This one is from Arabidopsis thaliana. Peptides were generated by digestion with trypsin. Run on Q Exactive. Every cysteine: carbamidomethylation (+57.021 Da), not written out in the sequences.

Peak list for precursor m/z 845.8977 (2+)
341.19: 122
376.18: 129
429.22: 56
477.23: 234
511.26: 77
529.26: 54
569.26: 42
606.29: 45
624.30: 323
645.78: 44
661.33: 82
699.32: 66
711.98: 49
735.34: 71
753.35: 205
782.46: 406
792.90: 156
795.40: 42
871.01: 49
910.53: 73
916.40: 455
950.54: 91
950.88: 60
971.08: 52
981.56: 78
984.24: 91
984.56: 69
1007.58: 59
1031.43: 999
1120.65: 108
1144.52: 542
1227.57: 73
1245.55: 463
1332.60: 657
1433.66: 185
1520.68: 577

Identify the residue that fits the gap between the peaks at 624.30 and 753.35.
Observed 129.05, residue mass 129.04, matched to glutamate (E).

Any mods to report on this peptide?
Modifications to report: none.

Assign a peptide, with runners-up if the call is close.
AVSTSTIDYEFTDGGK
How sure: near certain

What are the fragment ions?
ion	m/z
y4	376.18
y5	477.23
y6	624.30
y7	753.35
y8	916.40
y9	1031.43
y10	1144.52
y11	1245.55
y12	1332.60
y13	1433.66
y14	1520.68
y6-H2O	606.29
y7-H2O	735.34
y11-H2O	1227.57
b4-H2O	341.19
b6-H2O	529.26

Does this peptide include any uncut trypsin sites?
No missed sites.

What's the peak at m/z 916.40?
It is y8 at m/z 916.40: the last 8 residues (YEFTDGGK), charge 1+.

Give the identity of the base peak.
mz=1031.43; ion=y9; description=the last 9 residues (DYEFTDGGK), charge 1+

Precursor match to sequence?
Taking 845.8940 as the calculated m/z, the error equals +4.4 ppm.